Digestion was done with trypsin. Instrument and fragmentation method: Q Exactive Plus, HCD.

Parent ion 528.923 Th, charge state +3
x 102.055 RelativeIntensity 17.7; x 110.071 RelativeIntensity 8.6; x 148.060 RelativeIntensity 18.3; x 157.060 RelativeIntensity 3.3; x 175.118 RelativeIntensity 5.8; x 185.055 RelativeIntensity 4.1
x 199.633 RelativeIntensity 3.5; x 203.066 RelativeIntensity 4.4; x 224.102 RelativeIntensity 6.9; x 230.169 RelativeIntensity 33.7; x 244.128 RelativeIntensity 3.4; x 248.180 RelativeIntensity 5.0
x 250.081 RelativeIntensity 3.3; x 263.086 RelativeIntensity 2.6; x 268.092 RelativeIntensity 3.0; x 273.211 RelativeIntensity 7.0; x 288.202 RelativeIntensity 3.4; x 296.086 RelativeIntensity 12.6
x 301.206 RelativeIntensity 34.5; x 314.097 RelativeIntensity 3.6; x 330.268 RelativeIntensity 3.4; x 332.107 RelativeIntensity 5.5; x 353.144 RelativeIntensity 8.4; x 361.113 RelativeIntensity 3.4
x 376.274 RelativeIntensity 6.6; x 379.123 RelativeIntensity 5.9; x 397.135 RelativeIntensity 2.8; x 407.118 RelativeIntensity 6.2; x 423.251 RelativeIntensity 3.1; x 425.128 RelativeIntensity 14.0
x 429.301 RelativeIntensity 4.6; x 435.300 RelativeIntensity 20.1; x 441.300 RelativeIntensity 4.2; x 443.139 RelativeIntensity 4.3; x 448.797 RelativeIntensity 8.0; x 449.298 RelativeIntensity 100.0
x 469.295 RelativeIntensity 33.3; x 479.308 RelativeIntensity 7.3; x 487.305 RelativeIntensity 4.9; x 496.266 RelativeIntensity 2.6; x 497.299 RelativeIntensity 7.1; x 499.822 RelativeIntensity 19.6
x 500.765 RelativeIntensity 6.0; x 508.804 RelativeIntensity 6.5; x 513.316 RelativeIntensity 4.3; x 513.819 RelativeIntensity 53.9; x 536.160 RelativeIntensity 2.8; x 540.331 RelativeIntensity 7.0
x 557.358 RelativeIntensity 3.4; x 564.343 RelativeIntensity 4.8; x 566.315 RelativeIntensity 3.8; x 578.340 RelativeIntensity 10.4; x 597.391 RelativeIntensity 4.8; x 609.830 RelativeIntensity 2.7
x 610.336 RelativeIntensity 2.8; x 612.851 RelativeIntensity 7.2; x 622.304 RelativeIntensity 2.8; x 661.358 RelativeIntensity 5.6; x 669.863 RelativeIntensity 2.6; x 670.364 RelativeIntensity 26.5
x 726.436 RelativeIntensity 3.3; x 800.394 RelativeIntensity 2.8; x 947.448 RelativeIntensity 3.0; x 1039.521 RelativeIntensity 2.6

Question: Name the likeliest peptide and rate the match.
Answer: {"(tmt)-APAAK(tmt)EES(ph)DE": "99%"}

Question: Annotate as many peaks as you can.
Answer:
102.055 E immonium
148.060 y1
230.169 tag ion
263.086 y2
273.211 a1
301.206 b1
332.107 y3-H3PO4
429.301 internal AK(tmt)
441.300 a3
449.298 b5^2
469.295 b3
487.305 internal K(tmt)E
496.266 precursor-H3PO4^3
513.819 b6^2
540.331 b4
578.340 b7^2
597.391 internal PAAK(tmt)
612.851 b8-H3PO4^2
670.364 b9-H3PO4^2
726.436 internal PAAK(tmt)E
947.448 y6-H3PO4